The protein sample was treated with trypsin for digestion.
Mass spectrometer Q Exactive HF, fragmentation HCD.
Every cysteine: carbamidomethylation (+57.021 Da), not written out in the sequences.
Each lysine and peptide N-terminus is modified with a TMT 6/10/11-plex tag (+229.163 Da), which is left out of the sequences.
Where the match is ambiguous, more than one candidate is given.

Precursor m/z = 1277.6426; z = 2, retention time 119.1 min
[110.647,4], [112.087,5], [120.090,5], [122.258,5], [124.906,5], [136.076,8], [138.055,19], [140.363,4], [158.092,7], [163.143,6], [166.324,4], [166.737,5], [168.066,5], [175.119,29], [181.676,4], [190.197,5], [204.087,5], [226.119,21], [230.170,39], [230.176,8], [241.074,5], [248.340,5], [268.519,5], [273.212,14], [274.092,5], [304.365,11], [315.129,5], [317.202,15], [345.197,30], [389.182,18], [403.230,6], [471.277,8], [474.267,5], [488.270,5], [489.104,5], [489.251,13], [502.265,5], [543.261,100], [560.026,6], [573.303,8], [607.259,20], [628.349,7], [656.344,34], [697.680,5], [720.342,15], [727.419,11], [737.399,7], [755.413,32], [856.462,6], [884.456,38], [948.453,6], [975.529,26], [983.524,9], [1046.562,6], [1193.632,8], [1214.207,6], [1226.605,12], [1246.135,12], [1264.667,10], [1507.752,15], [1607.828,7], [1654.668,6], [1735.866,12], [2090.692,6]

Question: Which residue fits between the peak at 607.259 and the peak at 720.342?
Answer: Measured gap 113.083 versus residue mass 113.084: a match to leucine or isoleucine (L/I).

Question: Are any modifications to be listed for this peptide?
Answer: Yes, the peptide carries oxidation on M2.

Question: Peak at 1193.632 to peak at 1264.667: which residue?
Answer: The residue mass of alanine (A) is 71.037, which matches the gap of 71.035.

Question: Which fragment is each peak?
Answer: {"543.261": "b3-CH4SO", "230.170": "tag ion", "884.456": "b6-CH4SO", "656.344": "b4-CH4SO", "755.413": "b5-CH4SO", "345.197": "b1", "175.119": "y1", "975.529": "y8", "607.259": "b3", "389.182": "int(PQY)", "317.202": "a1", "1507.752": "y13", "720.342": "b4", "1735.866": "y15", "1226.605": "b9-CH4SO", "1264.667": "y11", "983.524": "b7-CH4SO", "573.303": "int(PQYLA)", "136.076": "imm(Y)", "1193.632": "y10", "158.092": "y1-NH3", "948.453": "b6", "1046.562": "y9", "403.230": "y3", "315.129": "int(NEA)", "112.087": "imm(R-NH3)", "502.265": "int(PQYL)", "474.267": "y4"}

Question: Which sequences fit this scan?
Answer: DM(+15.99)DLVEVNEAFAPQYLAVER, 99%

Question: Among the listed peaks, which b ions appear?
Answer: b1, b3, b4 and b6.